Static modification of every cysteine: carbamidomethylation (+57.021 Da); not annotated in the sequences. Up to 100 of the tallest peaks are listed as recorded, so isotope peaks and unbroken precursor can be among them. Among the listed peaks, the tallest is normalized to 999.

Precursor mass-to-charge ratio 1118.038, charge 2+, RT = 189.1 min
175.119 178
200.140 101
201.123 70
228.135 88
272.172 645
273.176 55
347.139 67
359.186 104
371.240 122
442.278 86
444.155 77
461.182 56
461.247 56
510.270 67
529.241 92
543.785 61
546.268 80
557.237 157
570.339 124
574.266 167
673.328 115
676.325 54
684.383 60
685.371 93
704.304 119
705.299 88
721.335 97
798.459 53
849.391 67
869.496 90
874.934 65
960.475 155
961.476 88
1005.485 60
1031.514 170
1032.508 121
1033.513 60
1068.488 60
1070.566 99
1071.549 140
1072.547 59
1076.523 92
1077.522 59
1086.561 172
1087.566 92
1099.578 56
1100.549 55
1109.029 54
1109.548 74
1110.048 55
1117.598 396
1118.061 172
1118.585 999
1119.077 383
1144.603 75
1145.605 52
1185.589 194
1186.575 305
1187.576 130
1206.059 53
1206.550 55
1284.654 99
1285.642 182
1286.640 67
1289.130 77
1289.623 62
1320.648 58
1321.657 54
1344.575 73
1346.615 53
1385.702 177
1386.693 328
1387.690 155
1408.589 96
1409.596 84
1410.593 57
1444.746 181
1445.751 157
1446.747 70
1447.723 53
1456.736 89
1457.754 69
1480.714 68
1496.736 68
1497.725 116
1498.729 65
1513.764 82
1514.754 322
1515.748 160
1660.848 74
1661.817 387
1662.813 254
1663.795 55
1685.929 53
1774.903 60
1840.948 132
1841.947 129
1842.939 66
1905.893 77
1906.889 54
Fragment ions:
y1: 175.119
y2: 272.172
y3: 371.240
y4: 442.278
y5: 570.339
y6: 685.371
y7: 798.459
y8: 869.496
y10: 1071.549
y11: 1186.575
y12: 1285.642
y13: 1386.693
y14: 1514.754
y15: 1661.817
y16: 1774.903
b4: 347.139
b5: 461.182
b6: 574.266
b7: 721.335
b8: 849.391
y14-H2O: 1496.736
y14-NH3: 1497.725
b5-NH3: 444.155
b6-CH4SO: 510.270
b6-NH3: 557.237
b7-NH3: 704.304
b10-H2O: 1031.514
b12-CH4SO: 1187.576
a6: 546.268
int. NL-CO: 200.140
int. TV: 201.123
int. NL: 228.135
y2 M+1: 273.176
b10-H2O M+1: 1032.508
b10-H2O M+2: 1033.513
y10 M+1: 1072.547
y12 M+1: 1286.640
y13 M+1: 1387.690
y14-NH3 M+1: 1498.729
y14 M+1: 1515.748
y15 M+1: 1662.813
Assignment: AAGM(+15.99)NLFQTVDSDALN(+0.98)QAVPR - probable, 95%
Modifications: oxidation on M4 and deamidation on N16; Formula: C94H151N27O34S; Monoisotopic mass: 2234.0637 Da; Explained intensity: 47%; Bonds covered: 16 of 20; Precursor neutral mass: 2234.061 Da; Order not shown by the fragments: A1-M4, S12-D13

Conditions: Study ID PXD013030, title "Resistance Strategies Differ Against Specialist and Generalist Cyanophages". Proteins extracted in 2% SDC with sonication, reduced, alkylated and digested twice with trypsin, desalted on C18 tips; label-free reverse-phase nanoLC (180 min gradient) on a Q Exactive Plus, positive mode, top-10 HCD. Experimental condition: organism: Synechococcus; treatment: cyanophage infection. Proteins were cut into peptides with trypsin. Fragmentation technique: HCD.